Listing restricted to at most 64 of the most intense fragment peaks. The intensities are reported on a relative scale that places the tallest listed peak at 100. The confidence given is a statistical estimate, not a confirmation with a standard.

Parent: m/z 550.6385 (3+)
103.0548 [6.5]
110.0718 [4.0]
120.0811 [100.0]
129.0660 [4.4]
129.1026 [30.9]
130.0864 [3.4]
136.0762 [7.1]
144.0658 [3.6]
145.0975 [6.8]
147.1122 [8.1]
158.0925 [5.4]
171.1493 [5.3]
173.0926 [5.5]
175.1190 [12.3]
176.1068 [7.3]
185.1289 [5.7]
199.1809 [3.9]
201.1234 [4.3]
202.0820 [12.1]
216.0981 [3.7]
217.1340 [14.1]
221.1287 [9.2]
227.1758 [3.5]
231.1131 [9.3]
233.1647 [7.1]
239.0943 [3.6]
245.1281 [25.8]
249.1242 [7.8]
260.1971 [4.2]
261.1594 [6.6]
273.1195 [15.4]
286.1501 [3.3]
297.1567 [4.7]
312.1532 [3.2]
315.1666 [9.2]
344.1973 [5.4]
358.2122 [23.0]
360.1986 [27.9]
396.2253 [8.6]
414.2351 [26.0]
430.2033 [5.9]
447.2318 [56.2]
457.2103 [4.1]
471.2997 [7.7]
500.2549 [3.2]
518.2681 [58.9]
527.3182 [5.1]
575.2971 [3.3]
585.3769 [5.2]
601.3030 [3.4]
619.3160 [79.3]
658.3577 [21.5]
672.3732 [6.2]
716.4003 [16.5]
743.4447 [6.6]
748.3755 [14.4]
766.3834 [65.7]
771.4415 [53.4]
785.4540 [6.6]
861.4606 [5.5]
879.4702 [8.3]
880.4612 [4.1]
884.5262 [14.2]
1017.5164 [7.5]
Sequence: ADKVPFIIFTASGGAR
Estimated probability: 99%
Could also be: -
Mods: none
Chemical formula: C76H120N20O21
Calculated mass: 1648.8937 Da
Matched intensity: 83%
Taxon: Bacillus subtilis
Neutral mass: 1648.894 Da
Order not shown by the fragments: A1-K3, P5-F6, G13-A15
Annotation: 120.0811 = immonium F, 129.0660 = int GA, 145.0975 = int TA-CO, 158.0925 = y1-NH3, 173.0926 = int TA, 175.1190 = y1, 199.1809 = int II-CO, 202.0820 = int SGG, 216.0981 = int ASG, 217.1340 = int PF-CO, 221.1287 = int FT-CO, 227.1758 = int II, 231.1131 = int FT-H2O, 233.1647 = int FI-CO, 245.1281 = int PF, 249.1242 = int FT, 261.1594 = int FI, 273.1195 = int ASGG, 286.1501 = y3-NH3, 297.1567 = b3-H2O, 315.1666 = b3, 344.1973 = int VPF, 358.2122 = int PFI, 360.1986 = y4, 396.2253 = b4-H2O, 414.2351 = b4, 430.2033 = y5-NH3, 447.2318 = y5, 471.2997 = int PFII, 500.2549 = y6-H2O, 518.2681 = y6, 601.3030 = y7-H2O, 619.3160 = y7, 658.3577 = b6, 743.4447 = a7, 748.3755 = y8-H2O, 766.3834 = y8, 771.4415 = b7, 861.4606 = y9-H2O, 879.4702 = y9, 884.5262 = b8

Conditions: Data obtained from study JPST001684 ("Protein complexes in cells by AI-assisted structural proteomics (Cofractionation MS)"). Taxon: Bacillus subtilis subsp. subtilis str. 168. Experimental condition: strain: 168. Proteins were digested with trypsin. What were the spectra measured on? Q Exactive.